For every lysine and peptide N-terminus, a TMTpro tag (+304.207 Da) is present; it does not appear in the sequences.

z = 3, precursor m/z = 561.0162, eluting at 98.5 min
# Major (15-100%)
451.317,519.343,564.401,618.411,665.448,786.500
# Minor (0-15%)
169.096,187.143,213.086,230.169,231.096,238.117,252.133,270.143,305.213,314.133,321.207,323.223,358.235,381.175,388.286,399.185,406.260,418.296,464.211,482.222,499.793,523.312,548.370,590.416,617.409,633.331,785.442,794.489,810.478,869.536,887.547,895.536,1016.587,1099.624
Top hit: TLVPATETIK
P(correct): 99%
Next best: none found
Mods: only the fixed ones; Chemical formula: C64[13C]14H135N13[15N]4O22; Calculated monoisotopic mass: 1680.0319 Da; Error: -3.0 ppm; Bond coverage: 8 of 9; Measured neutral mass: 1680.027 Da; Order not shown by the fragments: P4-A5
Explained peaks:
- 451.317: y1
- 564.401: y2
- 665.448: y3
- 794.489: y4
- 895.536: y5
- 406.260: b1
- 519.343: b2
- 618.411: b3
- 786.500: b5
- 887.547: b6
- 1016.587: b7
- 523.312: y7-H2O(2+)
- 869.536: b6-H2O
- 1099.624: b8-H2O
- 590.416: a3
- 169.096: internal PA
- 213.086: internal TE-H2O
- 231.096: internal TE
- 252.133: internal PAT-H2O
- 270.143: internal PAT
- 399.185: internal PATE
- 305.213: tag ion

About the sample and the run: Sample conditions: fraction: 7. Proteolysis was carried out with trypsin. MS/MS fragmentation: HCD.